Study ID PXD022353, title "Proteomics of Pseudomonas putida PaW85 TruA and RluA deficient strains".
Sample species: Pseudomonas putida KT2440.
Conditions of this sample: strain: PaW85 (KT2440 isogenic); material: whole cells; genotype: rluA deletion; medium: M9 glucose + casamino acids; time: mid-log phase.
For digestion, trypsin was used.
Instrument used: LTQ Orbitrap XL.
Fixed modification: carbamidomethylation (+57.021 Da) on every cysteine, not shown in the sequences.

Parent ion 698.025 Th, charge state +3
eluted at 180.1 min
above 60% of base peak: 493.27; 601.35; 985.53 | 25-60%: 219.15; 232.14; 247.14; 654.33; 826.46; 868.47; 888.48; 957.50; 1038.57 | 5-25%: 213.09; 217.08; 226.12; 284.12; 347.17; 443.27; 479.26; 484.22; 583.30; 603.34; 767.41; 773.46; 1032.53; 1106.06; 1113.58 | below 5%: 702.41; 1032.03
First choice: VFITVMGEETPDAVQQSLK - very likely, 90%
Mods: none | Formula: C92H150N22O31S | Share of listed intensity explained: 45% | Bond coverage: 6 of 18 | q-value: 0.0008 | Protein: Ribosome-binding factor A (rbfA, Q88DV8) | Neutral mass: 2091.053 Da
Annotation: 213.09 -> int. PD, 219.15 -> a2, 247.14 -> b2, 284.12 -> int. PDA, 443.27 -> b4-H2O, 493.27 -> y9(2+), 603.34 -> y5, 702.41 -> y6, 773.46 -> y7, 888.48 -> y8, 985.53 -> y9